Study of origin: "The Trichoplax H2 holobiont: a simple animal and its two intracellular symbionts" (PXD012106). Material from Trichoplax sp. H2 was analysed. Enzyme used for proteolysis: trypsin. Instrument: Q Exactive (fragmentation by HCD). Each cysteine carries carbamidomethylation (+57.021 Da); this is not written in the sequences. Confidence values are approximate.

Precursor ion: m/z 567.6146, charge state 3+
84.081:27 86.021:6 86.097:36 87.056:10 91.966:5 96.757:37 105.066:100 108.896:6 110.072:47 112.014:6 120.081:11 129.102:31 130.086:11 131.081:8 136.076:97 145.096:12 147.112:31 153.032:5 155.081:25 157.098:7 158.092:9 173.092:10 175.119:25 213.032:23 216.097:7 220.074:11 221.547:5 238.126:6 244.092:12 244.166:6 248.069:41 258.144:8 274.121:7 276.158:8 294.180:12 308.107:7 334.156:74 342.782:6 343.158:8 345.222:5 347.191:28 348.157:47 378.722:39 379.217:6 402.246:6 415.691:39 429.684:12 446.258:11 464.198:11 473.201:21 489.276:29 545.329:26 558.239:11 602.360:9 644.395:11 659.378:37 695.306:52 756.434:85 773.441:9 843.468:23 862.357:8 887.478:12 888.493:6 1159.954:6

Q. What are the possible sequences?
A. GSRPCHYSPGISGVAR
Estimated confidence: very strong, 99%
Close rivals: none in contention

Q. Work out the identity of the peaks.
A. 136.076 imm. Y, 756.434 y8, 695.306 b6, 110.072 imm. H, 348.157 b6^2, 378.722 y8^2, 659.378 y7, 86.097 imm. L/I, 129.102 int(GV-CO), 489.276 y5, 175.119 y1, 155.081 int(PG), 843.468 y9, 473.201 b8^2, 429.684 b7^2, 464.198 b8-H2O^2, 558.239 b5, 602.360 y6, 158.092 y1-NH3, 258.144 int(GIS), 157.098 int(GV), 402.246 y4, 345.222 y3
Likely also present: SCNEVVVAEK (2+, m/z 567.78): 147.112 y1, 248.069 b2, 347.191 y3, 446.258 y4, 545.329 y5, 644.395 y6, 773.441 y7, 887.478 y8